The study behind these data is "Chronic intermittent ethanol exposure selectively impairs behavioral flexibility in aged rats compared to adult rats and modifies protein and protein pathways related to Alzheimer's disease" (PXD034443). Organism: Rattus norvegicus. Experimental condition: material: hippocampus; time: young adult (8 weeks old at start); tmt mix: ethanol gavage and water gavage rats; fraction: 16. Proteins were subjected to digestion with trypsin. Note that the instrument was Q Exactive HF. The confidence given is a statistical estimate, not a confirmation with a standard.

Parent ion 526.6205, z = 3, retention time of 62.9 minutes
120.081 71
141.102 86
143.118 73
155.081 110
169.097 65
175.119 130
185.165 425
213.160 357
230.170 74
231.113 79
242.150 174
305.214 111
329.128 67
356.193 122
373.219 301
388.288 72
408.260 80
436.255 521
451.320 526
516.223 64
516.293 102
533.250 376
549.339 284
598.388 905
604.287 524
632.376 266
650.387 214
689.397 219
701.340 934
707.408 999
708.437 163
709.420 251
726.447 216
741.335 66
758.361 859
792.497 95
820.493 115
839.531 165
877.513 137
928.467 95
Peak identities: {"175.119": "y(1)+ +R", "373.219": "y(3)+ +PT", "533.250": "y(4)+ +C(+57.02)", "604.287": "y(5)+ +A", "701.340": "y(6)+ +P", "758.361": "y(7)+ +G", "928.467": "y(9)+ +GL", "436.255": "b(1)+ +(+304.21)-M", "549.339": "b(2)+ +L", "650.387": "b(3)+ +T", "707.408": "b(4)+ +G", "820.493": "b(5)+ +L", "877.513": "b(6)+ +G", "356.193": "y(3)-NH3+", "516.223": "y(4)-NH3+", "741.335": "y(7)-NH3+", "632.376": "b(3)-H2O+", "689.397": "b(4)-H2O+", "408.260": "a(1)+", "792.497": "a(5)+", "141.102": "internal PA-CO", "155.081": "internal GP", "169.097": "internal PA", "329.128": "internal PAC(+57.02)", "305.214": "cleaved tag"}
Best match: (+304.21)-MLTGLGPAC(+57.02)PTR
Certainty: 0.99
Other candidates: n/a
Modified residues: a TMTpro tag on the N-terminus and carbamidomethylation on C9
Formula: C61[13C]7H117N17[15N]2O19S2
Calculated mass: 1576.8390 Da
Explained intensity: 65%
Observed mass: 1576.840 Da
Specificity: one end was not made by the enzyme
Order not fixed by the main ion series: P10-T11